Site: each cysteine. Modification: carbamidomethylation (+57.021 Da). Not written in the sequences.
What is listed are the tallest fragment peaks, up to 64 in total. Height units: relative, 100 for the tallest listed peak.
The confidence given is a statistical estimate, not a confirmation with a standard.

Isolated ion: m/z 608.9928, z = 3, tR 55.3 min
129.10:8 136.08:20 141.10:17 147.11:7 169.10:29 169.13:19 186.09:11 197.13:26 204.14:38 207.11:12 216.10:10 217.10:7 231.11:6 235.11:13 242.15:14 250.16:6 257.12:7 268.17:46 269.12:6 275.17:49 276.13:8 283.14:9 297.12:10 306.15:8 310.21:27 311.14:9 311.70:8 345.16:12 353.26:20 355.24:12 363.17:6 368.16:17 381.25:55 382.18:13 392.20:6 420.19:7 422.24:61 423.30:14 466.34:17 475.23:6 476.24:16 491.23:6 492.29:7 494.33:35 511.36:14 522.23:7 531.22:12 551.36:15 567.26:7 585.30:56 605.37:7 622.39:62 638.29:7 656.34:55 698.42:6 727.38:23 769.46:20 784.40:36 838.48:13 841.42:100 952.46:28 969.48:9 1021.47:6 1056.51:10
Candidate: APVILQFSQGGAAYFAGK
Estimated probability: 99%
Calculated mass: 1823.9570 Da | Mass error: -0.2 ppm | Matched intensity: 89% | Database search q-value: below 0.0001 | Source protein: Fructose-bisphosphate aldolase (FUG_LOCUS55383, A0A2H3FZY5) | Location: 56-73 | Protein's organism: Gibberella zeae | Observed mass: 1823.957 Da | Residues the ladder does not order: A1-P2
Peaks accounted for: y1 147.11 | y2 204.14 | y3 275.17 | y4 422.24 | y5 585.30 | y6 656.34 | y7 727.38 | y8 784.40 | y9 841.42 | y10 969.48 | y11 1056.51 | b2 169.10 | b3 268.17 | b4 381.25 | b5 494.33 | b6 622.39 | b7 769.46 | y1-H2O 129.10 | y10-NH3 952.46 | b3-H2O 250.16 | b6-NH3 605.37 | b8-H2O 838.48 | a2 141.10 | a4 353.26 | a5 466.34 | int PV-CO 169.13 | int QG 186.09 | int PV 197.13 | int FS-CO 207.11 | int SQ 216.10 | int FS-H2O 217.10 | int FS 235.11 | int LQ 242.15 | int GGAA 257.12 | int QF 276.13 | int YF-CO 283.14 | int AAY 306.15 | int PVI 310.21 | int YF 311.14 | int QFS-H2O 345.16 | int ILQ 355.24 | int QFS 363.17 | int AYF 382.18 | int FSQG 420.19 | int PVIL 423.30 | int QFSQ 491.23 | int PVILQ 551.36 | int PVILQF 698.42 | imm. Y 136.08

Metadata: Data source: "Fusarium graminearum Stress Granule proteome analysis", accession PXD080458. The specimen is from Fusarium graminearum. The sample: extract: stress granule-enriched fraction. Cleavage enzyme: trypsin. These spectra were measured on Q Exactive.